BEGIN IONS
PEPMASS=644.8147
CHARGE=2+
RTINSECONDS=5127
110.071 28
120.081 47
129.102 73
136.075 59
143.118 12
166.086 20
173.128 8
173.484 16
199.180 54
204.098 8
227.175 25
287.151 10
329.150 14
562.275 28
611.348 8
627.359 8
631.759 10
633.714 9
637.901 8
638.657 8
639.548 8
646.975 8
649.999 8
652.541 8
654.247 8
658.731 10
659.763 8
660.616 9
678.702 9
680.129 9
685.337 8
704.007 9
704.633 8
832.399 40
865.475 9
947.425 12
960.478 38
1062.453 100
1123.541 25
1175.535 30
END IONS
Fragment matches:
ion	m/z
y1 +F	166.086
y2 +Y	329.150
y5 +REA	685.337
y6 +F	832.399
y7 +D	947.425
y8 +D	1062.453
y9 +L	1175.535
b2 +IL	227.175
b8	960.478
b9 +Y	1123.541
b9 2+	562.275
a2	199.180
imm(F)	120.081
imm(Y)	136.075
Suggested sequence: ILDDFREAYF (99%)
Formula: C61H85N13O18
Monoisotopic mass: 1287.6136 Da
Explained intensity: 61%
Organism: Homo sapiens
Measured neutral mass: 1287.615 Da
Stretches of unproven order: R6-A8

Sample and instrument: Sample origin: Homo sapiens. Sample details: run type: fraction series; strain: SK-N-MC expressing HLA-A*02:01; material: cells; health: Ewing sarcoma; treatment: interferon gamma; dose: 100 IU/mL; time: 24 h; extract: HLA class I peptides (bb7.2 immunoprecipitation); fraction: 8. No protease digestion was performed before the peptides were measured. Fragmentation: HCD; instrument: Orbitrap Fusion.